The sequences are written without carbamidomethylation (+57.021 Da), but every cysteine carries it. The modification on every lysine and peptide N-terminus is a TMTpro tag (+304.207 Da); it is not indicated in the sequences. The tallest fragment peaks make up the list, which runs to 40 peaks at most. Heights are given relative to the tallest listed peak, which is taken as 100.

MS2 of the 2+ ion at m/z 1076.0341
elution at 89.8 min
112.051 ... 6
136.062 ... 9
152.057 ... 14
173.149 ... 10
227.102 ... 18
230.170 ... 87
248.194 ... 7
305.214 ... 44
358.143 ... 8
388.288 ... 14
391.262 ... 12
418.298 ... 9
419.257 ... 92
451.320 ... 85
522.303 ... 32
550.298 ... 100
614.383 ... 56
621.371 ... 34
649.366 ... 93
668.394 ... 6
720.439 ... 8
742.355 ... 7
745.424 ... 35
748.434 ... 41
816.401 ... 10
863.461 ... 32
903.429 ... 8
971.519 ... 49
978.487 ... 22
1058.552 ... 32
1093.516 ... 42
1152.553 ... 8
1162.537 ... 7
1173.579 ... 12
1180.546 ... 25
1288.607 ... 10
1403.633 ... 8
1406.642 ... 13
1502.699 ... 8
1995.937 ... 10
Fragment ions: 227.102 (int PE), 305.214 (cleaved tag), 358.143 (int PEM), 391.262 (a1), 419.257 (b1), 451.320 (y1), 522.303 (a2), 550.298 (b2), 614.383 (y2), 621.371 (a3), 649.366 (b3), 720.439 (a4), 745.424 (y3), 748.434 (b4), 863.461 (b5), 971.519 (y5), 978.487 (b6), 1058.552 (y6), 1093.516 (b7), 1152.553 (a8), 1162.537 (b8-H2O), 1173.579 (y7), 1180.546 (b8), 1288.607 (y8), 1403.633 (y9), 1406.642 (b10), 1502.699 (y10)
Best match: NMVVDDDSPEMYK - confident
PTMs: only the fixed ones
Chemical formula: C80[13C]14H149N17[15N]4O31S2
Theoretical neutral mass: 2150.0521 Da
Precursor error: +0.7 ppm
Bonds covered: 11 of 12
From protein: Nexilin (NEXN, Q0ZGT2)
Location: 350-362
Protein's organism: Homo sapiens
Neutral mass: 2150.054 Da

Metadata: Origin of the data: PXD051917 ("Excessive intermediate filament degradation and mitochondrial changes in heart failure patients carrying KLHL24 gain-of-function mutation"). Taxonomy: Homo sapiens. Digestion protease: trypsin. Tandem mass spectra were obtained on Orbitrap Exploris 480 by means of HCD fragmentation.